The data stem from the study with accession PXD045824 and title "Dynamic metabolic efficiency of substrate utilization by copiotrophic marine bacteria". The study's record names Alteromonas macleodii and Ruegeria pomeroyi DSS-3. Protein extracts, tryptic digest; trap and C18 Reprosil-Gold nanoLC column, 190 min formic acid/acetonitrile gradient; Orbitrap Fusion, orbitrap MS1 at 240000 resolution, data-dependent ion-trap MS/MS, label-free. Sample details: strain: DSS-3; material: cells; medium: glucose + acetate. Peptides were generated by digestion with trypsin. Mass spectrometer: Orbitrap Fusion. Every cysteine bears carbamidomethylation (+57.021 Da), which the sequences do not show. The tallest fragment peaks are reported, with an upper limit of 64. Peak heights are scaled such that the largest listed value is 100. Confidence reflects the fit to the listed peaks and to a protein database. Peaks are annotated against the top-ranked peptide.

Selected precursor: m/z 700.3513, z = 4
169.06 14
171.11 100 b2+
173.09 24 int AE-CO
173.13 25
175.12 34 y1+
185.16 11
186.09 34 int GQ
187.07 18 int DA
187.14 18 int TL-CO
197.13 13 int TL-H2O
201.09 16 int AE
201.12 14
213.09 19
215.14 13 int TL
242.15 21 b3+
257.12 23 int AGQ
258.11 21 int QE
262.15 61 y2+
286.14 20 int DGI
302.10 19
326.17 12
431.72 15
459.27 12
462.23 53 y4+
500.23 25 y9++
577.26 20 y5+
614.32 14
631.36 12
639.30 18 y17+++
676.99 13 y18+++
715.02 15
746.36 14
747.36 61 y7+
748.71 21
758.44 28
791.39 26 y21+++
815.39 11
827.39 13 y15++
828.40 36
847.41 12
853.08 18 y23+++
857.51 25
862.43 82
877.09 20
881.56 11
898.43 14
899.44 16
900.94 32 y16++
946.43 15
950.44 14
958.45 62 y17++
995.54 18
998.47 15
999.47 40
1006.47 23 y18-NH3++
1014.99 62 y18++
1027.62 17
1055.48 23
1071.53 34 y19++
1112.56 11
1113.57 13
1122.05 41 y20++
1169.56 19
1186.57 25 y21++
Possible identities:
1) VAAGQETLIDFLREQGAHDGIDAESR (99%)
Modified residues: none; Monoisotopic mass: 2797.3631 Da; Intensity explained: 59%; Cleavages seen: 15 of 25; Protein match: MotA/TolQ/ExbB proton channel family protein (SPO3172, Q5LNN1); Position in protein: 314-339; Taxon: Ruegeria pomeroyi; Precursor neutral mass: 2797.376 Da; Stretches of unproven order: V1-A2, G4-Q5, L12-A17, H18-D19, G20-I21, A23-E24